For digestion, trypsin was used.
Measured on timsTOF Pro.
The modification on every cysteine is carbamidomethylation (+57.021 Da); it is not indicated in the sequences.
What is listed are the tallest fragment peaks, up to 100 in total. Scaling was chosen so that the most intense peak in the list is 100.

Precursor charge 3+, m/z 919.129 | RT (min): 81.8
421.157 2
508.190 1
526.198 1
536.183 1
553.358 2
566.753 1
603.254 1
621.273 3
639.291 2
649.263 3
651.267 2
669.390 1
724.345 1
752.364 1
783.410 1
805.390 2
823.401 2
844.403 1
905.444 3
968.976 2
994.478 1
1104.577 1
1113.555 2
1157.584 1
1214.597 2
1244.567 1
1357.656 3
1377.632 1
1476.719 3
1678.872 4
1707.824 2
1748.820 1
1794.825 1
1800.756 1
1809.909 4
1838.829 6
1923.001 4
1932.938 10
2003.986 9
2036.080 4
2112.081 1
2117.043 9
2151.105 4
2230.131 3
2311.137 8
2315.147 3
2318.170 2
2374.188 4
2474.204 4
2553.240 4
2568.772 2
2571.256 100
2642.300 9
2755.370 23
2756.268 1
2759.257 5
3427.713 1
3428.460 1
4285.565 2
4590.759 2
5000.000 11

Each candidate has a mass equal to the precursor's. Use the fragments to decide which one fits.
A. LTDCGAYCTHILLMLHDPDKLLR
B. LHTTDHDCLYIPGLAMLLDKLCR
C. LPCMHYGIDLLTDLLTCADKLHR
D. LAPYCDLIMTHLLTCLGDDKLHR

D: LAPYCDLIMTHLLTCLGDDKLHR. Matched ions (b and y): 1 for A, 3 for B, 2 for C and 13 for D.

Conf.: 0.99
Labelled peaks: 421.157 PYC internal, 536.183 PYCD internal, 553.358 y4, 649.263 PYCDL internal, 783.410 y6, 823.401 y7-NH3, 1113.555 y9, 1214.597 y10, 1678.872 y14, 1809.909 y15, 1923.001 y16, 2036.080 y17, 2151.105 y18, 2311.137 y19, 2474.204 y20, 2553.240 y21-H2O, 2571.256 y21, 2642.300 y22, 2755.370 precursor